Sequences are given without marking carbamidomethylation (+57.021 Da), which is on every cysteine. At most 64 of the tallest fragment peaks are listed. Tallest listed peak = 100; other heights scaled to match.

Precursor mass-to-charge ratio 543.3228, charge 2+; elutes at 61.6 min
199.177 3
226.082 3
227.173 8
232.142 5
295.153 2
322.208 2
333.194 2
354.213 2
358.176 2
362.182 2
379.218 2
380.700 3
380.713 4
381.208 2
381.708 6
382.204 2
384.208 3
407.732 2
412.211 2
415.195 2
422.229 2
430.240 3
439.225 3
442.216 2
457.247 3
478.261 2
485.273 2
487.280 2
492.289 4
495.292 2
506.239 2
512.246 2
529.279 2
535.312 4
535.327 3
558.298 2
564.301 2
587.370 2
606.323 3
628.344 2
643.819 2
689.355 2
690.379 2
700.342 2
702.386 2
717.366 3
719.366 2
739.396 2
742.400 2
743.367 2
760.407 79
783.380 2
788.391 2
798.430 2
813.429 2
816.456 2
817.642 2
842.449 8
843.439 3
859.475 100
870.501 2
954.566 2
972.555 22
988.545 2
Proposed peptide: ILVAT(-18.01)NLFGR
Certainty: good
Theoretical neutral mass: 1084.6393 Da | Mass error: -7.6 ppm | Cleavages seen: 6 of 9 | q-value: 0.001
Annotation: {"a2": 199.177, "b2": 227.173, "y2": 232.142, "y5-NH3++": 295.153, "y3-NH3": 362.182, "y7++": 380.713, "internal AT(-18.01)NL": 382.204, "y8++": 430.240, "y9-NH3++": 478.261, "y4": 492.289, "y5": 606.323, "y7-H2O": 742.400, "y7-NH3": 743.367, "y7": 760.407, "y8-NH3": 842.449, "y8": 859.475, "y9": 972.555}

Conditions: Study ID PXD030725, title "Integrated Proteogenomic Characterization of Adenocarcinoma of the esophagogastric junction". Sample: Homo sapiens. Sample details: material: esophagogastric junction tissue. Protein cleavage by trypsin. These spectra were measured on autoflex.